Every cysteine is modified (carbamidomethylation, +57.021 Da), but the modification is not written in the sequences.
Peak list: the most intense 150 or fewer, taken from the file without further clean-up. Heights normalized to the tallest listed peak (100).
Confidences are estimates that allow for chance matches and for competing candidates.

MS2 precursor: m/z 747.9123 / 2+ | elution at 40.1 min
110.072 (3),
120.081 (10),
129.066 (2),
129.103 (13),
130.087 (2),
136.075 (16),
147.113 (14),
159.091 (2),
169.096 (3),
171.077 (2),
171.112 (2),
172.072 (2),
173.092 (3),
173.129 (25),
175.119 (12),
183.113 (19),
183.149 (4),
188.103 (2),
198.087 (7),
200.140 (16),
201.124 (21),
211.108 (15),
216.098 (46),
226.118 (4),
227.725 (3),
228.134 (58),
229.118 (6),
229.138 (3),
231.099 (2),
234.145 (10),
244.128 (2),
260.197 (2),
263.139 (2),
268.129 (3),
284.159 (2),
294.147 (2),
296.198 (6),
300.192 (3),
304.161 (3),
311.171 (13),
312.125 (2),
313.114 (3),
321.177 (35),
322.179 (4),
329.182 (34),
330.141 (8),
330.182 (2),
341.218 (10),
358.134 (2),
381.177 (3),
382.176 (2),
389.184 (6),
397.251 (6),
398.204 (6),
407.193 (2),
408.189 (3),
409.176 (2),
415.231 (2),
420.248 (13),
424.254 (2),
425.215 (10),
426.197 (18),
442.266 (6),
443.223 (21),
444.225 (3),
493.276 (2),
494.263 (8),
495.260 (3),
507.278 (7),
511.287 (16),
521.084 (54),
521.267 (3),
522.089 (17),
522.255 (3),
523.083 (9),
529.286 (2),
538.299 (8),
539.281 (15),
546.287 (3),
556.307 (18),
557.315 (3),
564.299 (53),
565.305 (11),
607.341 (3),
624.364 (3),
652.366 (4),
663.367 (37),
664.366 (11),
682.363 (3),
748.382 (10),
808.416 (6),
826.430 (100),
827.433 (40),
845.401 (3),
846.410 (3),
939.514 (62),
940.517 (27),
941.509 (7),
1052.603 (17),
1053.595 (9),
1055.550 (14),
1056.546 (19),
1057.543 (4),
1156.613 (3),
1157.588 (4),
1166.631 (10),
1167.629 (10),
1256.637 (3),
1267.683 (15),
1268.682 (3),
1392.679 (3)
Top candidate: LNTNLIYVGSVSSK (confidence 99%)
PTMs: none
Backbone bonds with an ion: 12 of 13
Source protein: DofB protein (dofB, Q1D4M7)
Protein positions: 42-55
Observed mass: 1493.810 Da
Interpreted peaks: y1 at 147.113, y2 at 234.145, y3 at 321.177, y4 at 420.248, y5 at 507.278, y6 at 564.299, y7 at 663.367, y8 at 826.430, y9 at 939.514, y10 at 1052.603, y11 at 1166.631, y12 at 1267.683, b2 at 228.134, b3 at 329.182, b4 at 443.223, b5 at 556.307, y1-H2O at 129.103, y1-NH3 at 130.087, y6-H2O at 546.287, y8-H2O at 808.416, y13-H2O²⁺ at 682.363, b2-NH3 at 211.108, b3-H2O at 311.171, b4-H2O at 425.215, b4-NH3 at 426.197, b5-H2O at 538.299, b5-NH3 at 539.281, b6-NH3 at 652.366, a2 at 200.140, a4 at 415.231, int. NT-CO at 188.103, int. NT-H2O at 198.087, int. NT at 216.098, int. VGS-H2O at 226.118, int. VGS at 244.128, int. YV at 263.139, int. NTN at 330.141, int. NLI at 341.218, int. YVGS at 407.193, int. TNLI at 442.266, imm Y at 136.075, b2+i at 229.138, y3+i at 322.179, b3+i at 330.182, b4+i at 444.225, b5+i at 557.315, y6+i at 565.305, y7+i at 664.366, y8+i at 827.433, y9+i at 940.517, y11+i at 1167.629, y12+i at 1268.682

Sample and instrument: Material from Myxococcus xanthus DK 1622 was analysed. Sample conditions: strain: DK1622 derivative. Digestion: trypsin. Analysis was carried out on Q Exactive.